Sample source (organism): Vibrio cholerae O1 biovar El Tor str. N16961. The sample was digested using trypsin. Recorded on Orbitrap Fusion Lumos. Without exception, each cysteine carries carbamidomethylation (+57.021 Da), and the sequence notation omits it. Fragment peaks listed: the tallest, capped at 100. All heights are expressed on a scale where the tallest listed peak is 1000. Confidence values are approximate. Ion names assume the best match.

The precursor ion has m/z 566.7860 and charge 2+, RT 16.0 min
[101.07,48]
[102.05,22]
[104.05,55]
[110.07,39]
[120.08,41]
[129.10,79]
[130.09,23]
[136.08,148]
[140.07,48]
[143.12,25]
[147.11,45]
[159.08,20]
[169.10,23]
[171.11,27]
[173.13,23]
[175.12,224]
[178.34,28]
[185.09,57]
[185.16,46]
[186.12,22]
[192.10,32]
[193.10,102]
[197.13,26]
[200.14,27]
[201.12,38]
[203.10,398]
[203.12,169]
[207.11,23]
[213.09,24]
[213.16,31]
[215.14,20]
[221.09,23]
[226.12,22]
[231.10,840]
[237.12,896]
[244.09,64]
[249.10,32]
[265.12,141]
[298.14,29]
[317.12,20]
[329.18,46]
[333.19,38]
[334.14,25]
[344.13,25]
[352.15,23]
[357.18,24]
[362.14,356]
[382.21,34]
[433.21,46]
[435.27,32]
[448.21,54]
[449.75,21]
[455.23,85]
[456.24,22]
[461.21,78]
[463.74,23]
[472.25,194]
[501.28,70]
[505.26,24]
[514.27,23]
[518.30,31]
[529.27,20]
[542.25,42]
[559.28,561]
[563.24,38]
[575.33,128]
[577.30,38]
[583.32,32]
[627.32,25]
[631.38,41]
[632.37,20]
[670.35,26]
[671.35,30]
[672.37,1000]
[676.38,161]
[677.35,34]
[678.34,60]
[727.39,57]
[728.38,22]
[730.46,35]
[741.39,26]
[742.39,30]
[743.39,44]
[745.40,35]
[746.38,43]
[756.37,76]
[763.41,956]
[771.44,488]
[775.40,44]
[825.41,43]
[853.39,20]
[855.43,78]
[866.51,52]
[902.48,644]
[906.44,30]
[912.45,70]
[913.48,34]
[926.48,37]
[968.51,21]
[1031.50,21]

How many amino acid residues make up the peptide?
Its length is 10 residues.

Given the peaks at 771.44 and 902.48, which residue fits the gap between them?
For a gap of 131.04, the match is methionine (M), with residue mass 131.04.

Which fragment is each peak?
ion	m/z
y1 +R	175.12
y4 +PAE	472.25
y5 +S	559.28
y6 +I	672.37
y7 +V	771.44
y8 +M	902.48
b2 +TE	231.10
b3 +M	362.14
b4 +V	461.21
y4-NH3	455.23
y5-NH3	542.25
b2-H2O	213.09
b3-H2O	344.13
a2	203.10
a3	334.14
a4	433.21
int PA	169.10
int IS-CO	173.13
int SP	185.09
int VI-CO	185.16
int IS	201.12
int VI	213.16
int PAE	298.14
imm. E	102.05
imm. M	104.05

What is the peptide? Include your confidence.
  TEMVISPAER [firm]